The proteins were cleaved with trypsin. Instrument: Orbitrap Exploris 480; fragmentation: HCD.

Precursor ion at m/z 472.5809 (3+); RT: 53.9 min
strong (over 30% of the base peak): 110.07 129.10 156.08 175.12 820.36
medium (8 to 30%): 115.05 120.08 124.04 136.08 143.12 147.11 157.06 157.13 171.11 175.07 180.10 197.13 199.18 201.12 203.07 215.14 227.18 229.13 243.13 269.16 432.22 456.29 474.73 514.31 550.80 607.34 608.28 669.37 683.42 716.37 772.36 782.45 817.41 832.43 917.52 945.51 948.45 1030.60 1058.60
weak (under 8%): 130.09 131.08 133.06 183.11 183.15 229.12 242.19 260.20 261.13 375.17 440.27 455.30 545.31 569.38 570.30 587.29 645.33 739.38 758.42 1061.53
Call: SDIGRENVLYLH, high
Formula: C62H98N18O20
Monoisotopic mass: 1414.7205 Da
Precursor mass error: +0.3 ppm
Bond coverage: 8 of 11
Termini: one end was not made by the enzyme
Residues whose order the peaks leave open: S1-D2, G4-E6
Peak labels:
- y1, 156.08
- immonium H, 110.07
- immonium Y, 136.08
- a2, 175.07
- y2, 269.16
- b2, 203.07
- y9 2+, 550.80
- b7, 772.36
- y10 2+, 607.34
- y3, 432.22
- y6, 758.42
- y4, 545.31